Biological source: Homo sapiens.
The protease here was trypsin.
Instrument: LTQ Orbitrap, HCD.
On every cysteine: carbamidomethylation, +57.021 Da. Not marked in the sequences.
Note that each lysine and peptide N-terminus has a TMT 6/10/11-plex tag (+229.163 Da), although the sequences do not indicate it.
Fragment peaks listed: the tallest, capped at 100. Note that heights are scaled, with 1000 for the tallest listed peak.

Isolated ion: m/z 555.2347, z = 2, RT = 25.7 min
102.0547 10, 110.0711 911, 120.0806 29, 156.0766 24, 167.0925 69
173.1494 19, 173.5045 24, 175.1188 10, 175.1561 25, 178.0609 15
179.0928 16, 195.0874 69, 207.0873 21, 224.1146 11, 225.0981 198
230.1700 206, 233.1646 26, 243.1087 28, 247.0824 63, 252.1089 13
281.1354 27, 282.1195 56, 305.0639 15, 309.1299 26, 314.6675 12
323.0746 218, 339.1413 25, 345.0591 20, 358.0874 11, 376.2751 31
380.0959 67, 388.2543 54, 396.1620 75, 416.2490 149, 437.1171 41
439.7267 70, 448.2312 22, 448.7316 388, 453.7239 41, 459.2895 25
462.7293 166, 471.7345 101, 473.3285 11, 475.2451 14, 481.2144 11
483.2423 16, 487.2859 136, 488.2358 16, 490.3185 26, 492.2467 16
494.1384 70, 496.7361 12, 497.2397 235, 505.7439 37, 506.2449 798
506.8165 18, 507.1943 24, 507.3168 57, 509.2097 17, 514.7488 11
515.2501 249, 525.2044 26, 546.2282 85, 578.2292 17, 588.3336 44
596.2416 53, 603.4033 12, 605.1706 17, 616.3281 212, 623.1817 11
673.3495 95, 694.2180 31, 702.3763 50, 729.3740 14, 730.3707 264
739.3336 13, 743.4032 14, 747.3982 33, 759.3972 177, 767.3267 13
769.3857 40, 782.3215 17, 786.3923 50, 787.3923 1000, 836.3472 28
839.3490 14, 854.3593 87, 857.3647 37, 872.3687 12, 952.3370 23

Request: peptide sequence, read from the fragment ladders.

Precursor record: m/z 555.2347 | charge 2+ | neutral mass 1108.455 Da.

y ions in order from the C-terminus, measured from water plus a proton (19.018):
y ion 323.0746: +304.0568 = a gap that this step does not resolve
y ion 380.0959: +57.0213 = G
y ion 437.1171: +57.0212 = G
y ion 494.1384: +57.0213 = G
y ion 623.1817: +129.0433 = E
y ion 694.2180: +71.0363 = A
From the last y ion to the whole peptide (MH+): 415.24 = W with the terminal +229.16

b series read N-terminus first; origin at a proton (1.007):
b1 416.2490: +415.2417 = W with the terminal +229.16
b2 487.2859: +71.0369 = A
b3 616.3281: +129.0422 = E
b4 673.3495: +57.0214 = G
b5 730.3707: +57.0212 = G
b6 787.3923: +57.0216 = G
From the final b ion to the full peptide (MH+, water subtracted): 304.06 = a gap that this step does not resolve

These singly charged ions give only part of the sequence: WAEGGG[304.0568].

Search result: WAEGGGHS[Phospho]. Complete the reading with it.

Gap 304.0568 -> HS[Phospho] (304.057)
The whole peptide comes to 1108.454 Da, against 1108.455 measured.

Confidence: 0.99
Peak assignments: imm(E) = 102.0547, imm(H) = 110.0711, internal-GH-28 = 167.0925, internal-GH = 195.0874, y2-98 = 225.0981, tag ion = 230.1700, internal-GGH = 252.1089, y3-98 = 282.1195, y2-18 = 305.0639, internal-GGGH = 309.1299, y2 = 323.0746, y4-98 = 339.1413, y3 = 380.0959, a1 = 388.2543, y5-98 = 396.1620, b1 = 416.2490, y4 = 437.1171, b7-18(2+) = 453.7239, a2 = 459.2895, b7(2+) = 462.7293, b2 = 487.2859, y5 = 494.1384, p-98(2+) = 506.2449, y6-98 = 525.2044, p-18(2+) = 546.2282, a3 = 588.3336, y7-98 = 596.2416, y6-18 = 605.1706, b3 = 616.3281, y6 = 623.1817, b4 = 673.3495, y7 = 694.2180, a5 = 702.3763, b5 = 730.3707, a6 = 759.3972, b6-18 = 769.3857, b6 = 787.3923